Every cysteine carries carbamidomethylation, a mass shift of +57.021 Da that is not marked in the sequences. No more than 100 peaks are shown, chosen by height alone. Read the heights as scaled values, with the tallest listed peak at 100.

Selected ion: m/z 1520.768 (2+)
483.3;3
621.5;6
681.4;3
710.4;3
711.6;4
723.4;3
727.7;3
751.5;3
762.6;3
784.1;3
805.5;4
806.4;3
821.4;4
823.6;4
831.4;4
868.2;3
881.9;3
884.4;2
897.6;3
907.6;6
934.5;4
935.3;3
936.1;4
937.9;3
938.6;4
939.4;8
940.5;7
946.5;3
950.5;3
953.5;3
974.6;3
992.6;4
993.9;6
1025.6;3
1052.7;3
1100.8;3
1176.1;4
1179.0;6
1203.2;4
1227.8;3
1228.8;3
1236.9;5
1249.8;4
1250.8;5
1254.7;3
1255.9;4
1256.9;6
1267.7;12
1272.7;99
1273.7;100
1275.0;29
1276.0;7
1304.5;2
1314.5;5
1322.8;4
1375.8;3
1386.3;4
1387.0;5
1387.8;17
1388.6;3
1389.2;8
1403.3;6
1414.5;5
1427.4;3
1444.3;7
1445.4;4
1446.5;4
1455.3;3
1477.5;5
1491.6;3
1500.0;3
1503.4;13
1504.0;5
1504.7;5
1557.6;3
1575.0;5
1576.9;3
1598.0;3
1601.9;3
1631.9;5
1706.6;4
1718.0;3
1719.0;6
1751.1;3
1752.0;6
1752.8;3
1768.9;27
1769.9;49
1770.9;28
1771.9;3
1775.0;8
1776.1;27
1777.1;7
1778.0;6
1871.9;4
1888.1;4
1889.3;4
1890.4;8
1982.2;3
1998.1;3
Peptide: GPDGAQLALDSQLGSGSVDPLAGLAYQHFR
Confidence: good, 90%
Formula: C133H206N38O44
Calculated mass: 3039.5050 Da
Cleavages seen: 11 of 29
Protein match: Transporter (MXAN_6976, Q1CWY2)
Position in protein: 118-147
Neutral mass: 3039.521 Da
Peaks accounted for: 821.4 -> y6 | 934.5 -> y7 | 1272.7 -> y11 | 1387.8 -> y12 | 1718.0 -> y16 | 1775.0 -> y17 | 1888.1 -> y18 | 710.4 -> b8 | 823.6 -> b9 | 938.6 -> b10 | 1025.6 -> b11 | 1768.9 -> b19 | 974.6 -> y8-17 | 1254.7 -> y11-18 | 1998.1 -> y19-18 | 805.5 -> b9-18 | 1752.0 -> b19-17 | 1388.6 -> y12 iso1 | 1752.8 -> b19-17 iso1

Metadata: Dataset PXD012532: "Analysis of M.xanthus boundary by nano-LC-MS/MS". Organism(s): Myxococcus xanthus DK 1622. Sample conditions: strain: DK1622; material: colony cells from interaction zone; medium: CTT agar (1.5%); pairing: wild type with wild type (non-boundary); genotype: wild type. The digestion used trypsin. Acquired on LTQ Orbitrap Velos with CID. Fragment tolerance: 0.5 m/z.